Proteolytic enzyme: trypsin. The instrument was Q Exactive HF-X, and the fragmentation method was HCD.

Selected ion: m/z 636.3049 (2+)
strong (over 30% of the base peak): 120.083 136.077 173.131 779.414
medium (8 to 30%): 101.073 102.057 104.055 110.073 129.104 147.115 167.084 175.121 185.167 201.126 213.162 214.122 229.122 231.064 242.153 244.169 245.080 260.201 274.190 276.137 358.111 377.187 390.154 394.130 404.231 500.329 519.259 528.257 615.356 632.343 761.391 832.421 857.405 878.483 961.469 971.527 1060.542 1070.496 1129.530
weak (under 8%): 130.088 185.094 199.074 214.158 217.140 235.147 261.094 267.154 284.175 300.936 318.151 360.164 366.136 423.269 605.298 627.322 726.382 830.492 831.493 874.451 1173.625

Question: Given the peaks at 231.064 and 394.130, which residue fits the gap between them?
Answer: Observed difference: 163.066. Matching residue: tyrosine (Y). Residue mass: 163.063.

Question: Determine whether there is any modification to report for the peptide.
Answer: Yes, modified as follows: deamidation on N1.

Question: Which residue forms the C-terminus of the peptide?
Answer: It is arginine (R).

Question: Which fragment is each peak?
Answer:
- 120.08: imm F
- 136.08: imm Y
- 779.41: y7
- 394.13: b3
- 632.34: y6
- 878.48: y8
- 519.26: y5
- 404.23: y4
- 175.12: y1
- 231.06: b2
- 366.14: a3

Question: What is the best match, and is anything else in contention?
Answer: N[+0.9840]DYVFIDTAGR, probability 98%

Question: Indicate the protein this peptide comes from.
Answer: Signal recognition particle protein (ffh, A0AB35FXU4, Leuconostoc gelidum), residues 185 to 195 (not unique: other genes encoding it, 1).

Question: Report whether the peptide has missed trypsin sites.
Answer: No missed cleavages.

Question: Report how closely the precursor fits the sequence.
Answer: The theoretical m/z is 636.2988, which gives an error of +9.6 ppm.